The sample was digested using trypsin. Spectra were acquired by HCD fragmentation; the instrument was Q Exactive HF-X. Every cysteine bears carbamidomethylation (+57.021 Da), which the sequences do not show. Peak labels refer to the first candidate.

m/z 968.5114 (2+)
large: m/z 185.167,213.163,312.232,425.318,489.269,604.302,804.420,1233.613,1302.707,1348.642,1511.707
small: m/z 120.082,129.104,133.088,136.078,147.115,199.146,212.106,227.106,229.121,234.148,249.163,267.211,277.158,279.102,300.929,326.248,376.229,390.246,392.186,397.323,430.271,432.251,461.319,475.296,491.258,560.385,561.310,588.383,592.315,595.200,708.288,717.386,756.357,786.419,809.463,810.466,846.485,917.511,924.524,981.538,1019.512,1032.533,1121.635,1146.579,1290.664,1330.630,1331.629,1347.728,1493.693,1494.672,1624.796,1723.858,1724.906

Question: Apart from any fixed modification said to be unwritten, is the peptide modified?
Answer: No, there is none to report.

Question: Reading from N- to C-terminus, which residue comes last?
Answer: K, that is, lysine.

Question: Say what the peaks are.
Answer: 147.115: y1, 234.148: y2, 432.251: y4, 489.269: y5, 604.302: y6, 717.386: y7, 804.420: y8, 917.511: y9, 1032.533: y10, 1146.579: y11, 1233.613: y12, 1348.642: y13, 1511.707: y14, 756.357: y14^2, 1624.796: y15, 1723.858: y16, 213.163: b2, 312.232: b3, 425.318: b4, 588.383: b5, 1019.512: b9, 129.104: y1-H2O, 1330.630: y13-H2O, 1493.693: y14-H2O, 1494.672: y14-NH3, 185.167: a2, 397.323: a4, 560.385: a5, 199.146: internal VV, 229.121: internal DI, 249.163: internal LY-CO, 277.158: internal LY, 279.102: internal YD, 376.229: internal VLY, 392.186: internal LYD, 475.296: internal VVLY, 491.258: internal VLYD, 136.078: imm Y, 1331.629: y13-H2O+i

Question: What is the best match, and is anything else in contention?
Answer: LVVLYDSNDISLDGPTSK
P(correct): 99%

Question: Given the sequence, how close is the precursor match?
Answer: The computed m/z is 968.4991; the error is therefore +12.7 ppm.

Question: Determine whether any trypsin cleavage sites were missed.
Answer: Missed cleavages: none.

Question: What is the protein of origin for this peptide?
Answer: Transketolase (tkt, A0AAW8R8E8, Carnobacterium divergens), residues 180 to 197; number of other genes with the same peptide: 1.

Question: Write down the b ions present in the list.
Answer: b2, b3, b4, b5 and b9.